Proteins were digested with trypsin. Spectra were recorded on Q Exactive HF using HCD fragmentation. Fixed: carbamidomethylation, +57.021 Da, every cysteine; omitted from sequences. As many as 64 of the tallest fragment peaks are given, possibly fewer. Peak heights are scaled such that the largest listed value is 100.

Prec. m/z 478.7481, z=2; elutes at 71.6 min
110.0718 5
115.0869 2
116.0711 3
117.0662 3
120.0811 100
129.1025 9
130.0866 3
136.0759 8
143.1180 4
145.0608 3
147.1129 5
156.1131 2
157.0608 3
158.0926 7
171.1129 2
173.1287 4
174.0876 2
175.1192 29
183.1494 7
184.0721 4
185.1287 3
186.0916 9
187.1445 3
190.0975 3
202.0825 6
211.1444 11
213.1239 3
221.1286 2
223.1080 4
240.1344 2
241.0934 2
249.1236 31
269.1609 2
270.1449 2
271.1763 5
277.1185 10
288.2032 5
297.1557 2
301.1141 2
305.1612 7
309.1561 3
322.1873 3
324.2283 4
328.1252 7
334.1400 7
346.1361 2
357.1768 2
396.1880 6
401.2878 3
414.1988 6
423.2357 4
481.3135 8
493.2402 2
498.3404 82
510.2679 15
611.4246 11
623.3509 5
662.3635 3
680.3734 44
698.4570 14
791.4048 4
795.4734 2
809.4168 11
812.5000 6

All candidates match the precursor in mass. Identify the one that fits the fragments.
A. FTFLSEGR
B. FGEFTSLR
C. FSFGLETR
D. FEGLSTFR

Option D. The matched b and y ions number 4 for A, 5 for B, 2 for C and 9 for D.

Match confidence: firm
Peak labels: immonium F at 120.08; y6 at 680.37; a2 at 249.12; y1 at 175.12; y4 at 510.27; y7 at 809.42; b2 at 277.12; y1-NH3 at 158.09; y2-NH3 at 305.16; b3 at 334.14; y5 at 623.35; y7-H2O at 791.40; y3 at 423.24; internal-GL-CO at 143.12; y2 at 322.19; y6-H2O at 662.36; internal-GL at 171.11; y4-NH3 at 493.24
Apparently also in the isolation window: GSNSLPLLR, charge 2, m/z 478.78; its peaks: b2 at 145.06; y2 at 288.20; b4 at 346.14; y3 at 401.29; y4 at 498.34; y5 at 611.42; y6 at 698.46; y7 at 812.50